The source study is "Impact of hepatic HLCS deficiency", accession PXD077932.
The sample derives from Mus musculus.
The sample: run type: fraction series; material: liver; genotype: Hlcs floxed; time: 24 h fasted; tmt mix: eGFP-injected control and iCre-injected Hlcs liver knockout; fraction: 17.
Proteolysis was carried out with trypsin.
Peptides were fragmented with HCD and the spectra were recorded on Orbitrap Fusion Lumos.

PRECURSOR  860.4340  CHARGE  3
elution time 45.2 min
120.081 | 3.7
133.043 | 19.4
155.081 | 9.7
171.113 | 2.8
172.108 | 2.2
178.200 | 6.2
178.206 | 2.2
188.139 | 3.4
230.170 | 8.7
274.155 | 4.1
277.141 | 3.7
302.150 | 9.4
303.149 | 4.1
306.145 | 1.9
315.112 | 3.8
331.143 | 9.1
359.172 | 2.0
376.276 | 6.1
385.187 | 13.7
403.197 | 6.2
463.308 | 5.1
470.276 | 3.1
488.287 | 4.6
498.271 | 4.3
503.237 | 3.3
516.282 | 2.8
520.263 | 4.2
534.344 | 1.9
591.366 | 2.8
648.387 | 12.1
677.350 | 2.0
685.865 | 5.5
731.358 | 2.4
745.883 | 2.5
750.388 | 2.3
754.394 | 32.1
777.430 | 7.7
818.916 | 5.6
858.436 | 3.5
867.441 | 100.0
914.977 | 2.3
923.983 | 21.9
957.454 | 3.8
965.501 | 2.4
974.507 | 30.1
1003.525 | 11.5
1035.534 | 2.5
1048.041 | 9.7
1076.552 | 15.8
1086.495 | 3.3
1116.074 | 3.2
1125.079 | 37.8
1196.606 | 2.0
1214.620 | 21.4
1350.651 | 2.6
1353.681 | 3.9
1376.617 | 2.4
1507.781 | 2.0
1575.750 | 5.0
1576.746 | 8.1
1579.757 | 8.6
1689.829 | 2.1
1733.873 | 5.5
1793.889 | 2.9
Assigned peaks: 120.081 immonium F | 133.043 immonium C(cam) | 155.081 internal-PG | 171.113 b2 | 230.170 whole tag | 302.150 internal-PGF | 303.149 a3 | 306.145 internal-GFT | 315.112 internal-GC[Carbamidomethyl]P | 331.143 b3 | 376.276 y1 | 403.197 internal-PGFT | 463.308 y2 | 516.282 internal-PGFTL | 520.263 internal-PEHR | 534.344 y3 | 591.366 y4 | 648.387 y5 | 677.350 y11-NH3++ | 685.865 y11++ | 731.358 internal-PEHRPN | 745.883 y12-NH3++ | 750.388 y19+++ | 754.394 y12++ | 777.430 y6 | 818.916 y13++ | 858.436 y14-H2O++ | 867.441 y14++ | 914.977 y15-H2O++ | 923.983 y15++ | 957.454 b17-H2O++ | 965.501 y16-H2O++ | 974.507 y16++ | 1003.525 y8 | 1048.041 y17++ | 1076.552 y18++ | 1116.074 y19-H2O++ | 1125.079 y19++ | 1196.606 y10-H2O | 1214.620 y10 | 1507.781 y12 | 1733.873 y14
Possible sequences:
1. LGC[Carbamidomethyl]PGFTLPEHRPNPEEGGASK[TMT6plex] (confidence 99%)
Modifications: carbamidomethylation on C3 and a TMT 6/10/11-plex tag on K22
Precursor mass error: +0.0 ppm
Share of listed intensity explained: 83%
Organism: Mus musculus
Precursor neutral mass: 2578.280 Da
Residues whose order the peaks leave open: L1-G2, P13-N14, P15-E16